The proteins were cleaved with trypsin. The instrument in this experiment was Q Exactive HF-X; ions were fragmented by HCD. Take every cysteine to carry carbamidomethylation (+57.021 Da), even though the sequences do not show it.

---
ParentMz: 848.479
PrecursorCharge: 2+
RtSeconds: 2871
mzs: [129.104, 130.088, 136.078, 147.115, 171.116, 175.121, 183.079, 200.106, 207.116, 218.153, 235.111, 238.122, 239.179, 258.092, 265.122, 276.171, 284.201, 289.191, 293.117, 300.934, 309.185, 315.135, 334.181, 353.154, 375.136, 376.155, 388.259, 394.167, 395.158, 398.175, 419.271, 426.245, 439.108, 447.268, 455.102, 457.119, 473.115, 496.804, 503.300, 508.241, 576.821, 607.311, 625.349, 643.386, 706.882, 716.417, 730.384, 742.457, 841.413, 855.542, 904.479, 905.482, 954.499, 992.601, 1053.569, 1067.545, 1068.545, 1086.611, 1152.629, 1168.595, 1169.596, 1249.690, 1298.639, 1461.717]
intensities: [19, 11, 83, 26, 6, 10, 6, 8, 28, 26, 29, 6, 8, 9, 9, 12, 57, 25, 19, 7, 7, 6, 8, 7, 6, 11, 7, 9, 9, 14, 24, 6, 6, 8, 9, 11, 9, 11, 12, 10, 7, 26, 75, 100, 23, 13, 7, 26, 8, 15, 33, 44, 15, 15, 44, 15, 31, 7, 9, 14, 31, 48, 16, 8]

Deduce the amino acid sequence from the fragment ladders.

The neutral mass is 1694.943 Da for the 2+ precursor at m/z 848.479.

y ladder, starting at 19.018 for water plus a proton, read from the C-terminus:
y1 147.115: +128.097 = K
y2 218.153: +71.038 = A
y3 289.191: +71.038 = A
y4 388.259: +99.068 = V
y(n) 643.386: +255.127 = a stretch of undetermined residues
y(n) 742.457: +99.071 = V
y(n) 855.542: +113.085 = L/I
y(n) 992.601: +137.059 = H
y(n) 1152.629: +160.028 = C(+57.02)
y(n) 1249.690: +97.061 = P
End of the y ladder to MH+: 446.26 = a stretch of undetermined residues

b ladder (N-terminus first), start = proton (1.007):
b2 171.116: +170.109 = a gap consistent with A + V, or G + L/I
b3 284.201: +113.085 = L/I
b4 447.268: +163.067 = Y
b(n) 841.413: +394.145 = a stretch of undetermined residues
b(n) 954.499: +113.086 = L/I
b(n) 1053.569: +99.070 = V

Partial sequence: (170.109 Da)LYPCHLV(255.127 Da)VAAK. I and L are not distinguished.

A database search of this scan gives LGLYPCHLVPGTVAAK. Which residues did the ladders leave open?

The gap of 170.109 is LG, calculated 170.106.
The gap of 255.127 is PGT, calculated 255.122.
The peptide's calculated mass is 1694.918 Da.

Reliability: very strong
Matched peaks: y1-H2O (129.104), y1-NH3 (130.088), Imm-Y (136.078), y1 (147.115), b2 (171.116), y2 (218.153), internal PC (258.092), b3 (284.201), y3 (289.191), internal GLY (334.181), y4 (388.259), internal PCH (395.158), y9-H2O++ (419.271), b4 (447.268), y10++ (496.804), internal PCHL (508.241), y11++ (576.821), internal PCHLV (607.311), y12++ (625.349), y7 (643.386), y13++ (706.882), y8 (742.457), b7 (841.413), y9 (855.542), b8 (954.499), y10 (992.601), b9 (1053.569), y11 (1152.629), y12 (1249.690)
Likely interfering peptide: AYYETYGMNVNITR, charge 2, m/z 847.90; its peaks: y1 (175.121), b2 (235.111), y2 (276.171), b3 (398.175), y4 (503.300), y6 (716.417), y8 (904.479), y9 (1067.545), y10 (1168.595)